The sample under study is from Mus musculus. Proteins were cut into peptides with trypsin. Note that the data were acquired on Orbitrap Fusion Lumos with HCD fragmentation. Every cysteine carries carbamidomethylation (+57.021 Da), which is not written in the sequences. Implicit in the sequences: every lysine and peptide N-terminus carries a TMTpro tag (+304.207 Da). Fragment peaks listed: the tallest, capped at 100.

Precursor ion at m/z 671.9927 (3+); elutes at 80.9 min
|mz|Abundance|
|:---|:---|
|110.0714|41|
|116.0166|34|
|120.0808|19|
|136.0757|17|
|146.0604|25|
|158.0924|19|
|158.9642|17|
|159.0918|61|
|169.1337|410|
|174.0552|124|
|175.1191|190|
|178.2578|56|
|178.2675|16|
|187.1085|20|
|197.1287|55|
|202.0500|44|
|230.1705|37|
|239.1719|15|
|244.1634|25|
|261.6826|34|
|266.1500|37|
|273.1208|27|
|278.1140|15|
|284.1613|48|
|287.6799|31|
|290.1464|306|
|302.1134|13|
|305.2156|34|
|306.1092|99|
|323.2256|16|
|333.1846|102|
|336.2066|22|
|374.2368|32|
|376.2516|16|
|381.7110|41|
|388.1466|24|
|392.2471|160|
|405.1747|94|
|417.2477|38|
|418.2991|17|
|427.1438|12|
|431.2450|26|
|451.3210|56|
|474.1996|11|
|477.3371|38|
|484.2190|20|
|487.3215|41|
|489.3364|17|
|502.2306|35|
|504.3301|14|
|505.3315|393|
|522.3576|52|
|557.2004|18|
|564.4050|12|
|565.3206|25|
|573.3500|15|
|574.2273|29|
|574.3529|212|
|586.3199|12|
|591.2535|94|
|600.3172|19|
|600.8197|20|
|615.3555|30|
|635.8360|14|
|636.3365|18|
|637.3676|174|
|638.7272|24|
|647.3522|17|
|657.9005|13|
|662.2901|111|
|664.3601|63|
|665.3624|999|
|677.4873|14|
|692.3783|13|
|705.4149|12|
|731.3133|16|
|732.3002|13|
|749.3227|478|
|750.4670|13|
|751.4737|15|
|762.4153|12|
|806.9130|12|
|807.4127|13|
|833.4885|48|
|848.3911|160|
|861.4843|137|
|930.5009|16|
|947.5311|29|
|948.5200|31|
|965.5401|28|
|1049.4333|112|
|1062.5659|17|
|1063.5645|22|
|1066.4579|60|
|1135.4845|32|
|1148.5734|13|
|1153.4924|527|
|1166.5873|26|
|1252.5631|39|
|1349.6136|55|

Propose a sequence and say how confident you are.
SLCPVSW[Dioxidation]VSAWDDR 90%

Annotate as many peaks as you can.
158.0924 y1-NH3, 159.0918 imm W, 169.1337 internal PV-CO, 175.1191 y1, 187.1085 internal VS, 197.1287 internal PV, 266.1500 internal PVS-H2O, 273.1208 y2-NH3, 278.1140 internal SW[Dioxidation]-CO, 284.1613 internal PVS, 290.1464 y2, 302.1134 internal WD, 305.2156 cleaved tag, 306.1092 internal SW[Dioxidation], 388.1466 y3-NH3, 392.2471 b1, 405.1747 y3, 477.3371 a2, 487.3215 b2-H2O, 502.2306 internal PVSW[Dioxidation], 505.3315 b2, 574.2273 y4-NH3, 591.2535 y4, 637.3676 a3, 647.3522 b3-H2O, 662.2901 y5, 665.3624 b3, 731.3133 y6-H2O, 732.3002 y6-NH3, 749.3227 y6, 762.4153 b4, 833.4885 a5, 848.3911 y7, 861.4843 b5, 930.5009 b6-H2O, 948.5200 b6, 1049.4333 y8-NH3, 1066.4579 y8, 1135.4845 y9-H2O, 1148.5734 b7-H2O, 1153.4924 y9, 1166.5873 b7, 1252.5631 y10, 1349.6136 y11

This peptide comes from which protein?
Cytochrome c oxidase subunit 6B1 (Cox6b1, P56391), residues 63 to 76.

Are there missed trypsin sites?
Zero.

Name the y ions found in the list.
y1, y2, y3, y4, y5, y6, y7, y8, y9, y10 and y11.

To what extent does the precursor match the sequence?
The calculated m/z equals 671.9935; accordingly, the error equals -1.2 ppm.